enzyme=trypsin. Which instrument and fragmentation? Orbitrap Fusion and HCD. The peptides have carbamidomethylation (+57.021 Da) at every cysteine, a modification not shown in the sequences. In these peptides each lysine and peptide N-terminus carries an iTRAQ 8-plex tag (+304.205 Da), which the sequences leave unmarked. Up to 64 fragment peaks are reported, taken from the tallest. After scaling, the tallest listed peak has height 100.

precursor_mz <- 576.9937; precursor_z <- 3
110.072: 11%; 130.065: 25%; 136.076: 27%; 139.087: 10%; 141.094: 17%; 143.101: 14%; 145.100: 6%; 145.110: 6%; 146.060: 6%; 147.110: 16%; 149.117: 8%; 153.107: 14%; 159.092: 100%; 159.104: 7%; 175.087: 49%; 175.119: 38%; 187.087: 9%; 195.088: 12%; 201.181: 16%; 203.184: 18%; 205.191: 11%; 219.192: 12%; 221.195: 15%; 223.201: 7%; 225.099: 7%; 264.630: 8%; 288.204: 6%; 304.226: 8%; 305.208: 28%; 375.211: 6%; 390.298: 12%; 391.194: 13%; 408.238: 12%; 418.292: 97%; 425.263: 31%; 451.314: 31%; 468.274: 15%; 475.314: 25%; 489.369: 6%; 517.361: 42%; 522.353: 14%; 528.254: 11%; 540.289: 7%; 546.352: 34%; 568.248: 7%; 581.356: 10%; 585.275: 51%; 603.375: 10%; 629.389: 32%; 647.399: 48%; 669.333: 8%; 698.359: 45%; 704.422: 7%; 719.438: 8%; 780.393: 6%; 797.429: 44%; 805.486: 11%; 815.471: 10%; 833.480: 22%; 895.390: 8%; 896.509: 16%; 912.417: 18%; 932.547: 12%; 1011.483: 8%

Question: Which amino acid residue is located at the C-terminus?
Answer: Arginine, R.

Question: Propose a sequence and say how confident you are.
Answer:
  LGATWVVLGHSER	0.99

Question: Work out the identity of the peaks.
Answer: 175.12 y_1+, 391.19 y_3+, 528.25 y_4+, 264.63 y_4++, 585.28 y_5+, 698.36 y_6+, 797.43 y_7+, 896.51 y_8+, 418.29 b_1+, 475.31 b_2+, 546.35 b_3+, 647.40 b_4+, 833.48 b_5+, 932.55 b_6+, 568.25 y_5-NH3+, 780.39 y_7-NH3+, 629.39 b_4-H2O+, 815.47 b_5-H2O+, 390.30 a_1+, 805.49 a_5+, 195.09 GH internal, 225.10 HS internal, 110.07 H immonium, 159.09 W immonium

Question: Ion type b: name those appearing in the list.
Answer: b1, b2, b3, b4, b5 and b6.